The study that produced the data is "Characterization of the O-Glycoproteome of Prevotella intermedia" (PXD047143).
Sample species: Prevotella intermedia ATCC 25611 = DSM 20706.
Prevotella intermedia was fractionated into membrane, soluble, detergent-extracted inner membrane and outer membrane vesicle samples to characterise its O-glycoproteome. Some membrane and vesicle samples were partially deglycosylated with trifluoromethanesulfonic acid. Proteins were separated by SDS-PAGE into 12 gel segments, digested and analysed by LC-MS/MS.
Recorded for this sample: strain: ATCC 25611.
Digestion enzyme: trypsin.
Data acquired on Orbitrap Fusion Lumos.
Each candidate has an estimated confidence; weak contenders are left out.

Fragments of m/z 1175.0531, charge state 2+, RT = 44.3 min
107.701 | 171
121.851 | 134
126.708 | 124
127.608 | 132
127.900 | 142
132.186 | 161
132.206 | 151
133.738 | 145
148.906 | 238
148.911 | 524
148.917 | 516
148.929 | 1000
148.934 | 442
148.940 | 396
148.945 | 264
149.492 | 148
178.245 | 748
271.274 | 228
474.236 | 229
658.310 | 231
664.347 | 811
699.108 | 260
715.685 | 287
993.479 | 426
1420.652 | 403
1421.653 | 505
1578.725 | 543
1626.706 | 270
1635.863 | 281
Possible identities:
- ESGDAVLVGTPSAGDTGGNPC[Carbamidomethyl]LFK (0.60)
- something unlisted (0.40)
Precursor neutral mass: 2348.092 Da
Annotation: y_5 (664.347); y_9 (993.479); y_14 (1420.652); y_14+i (1421.653); y_16 (1578.725)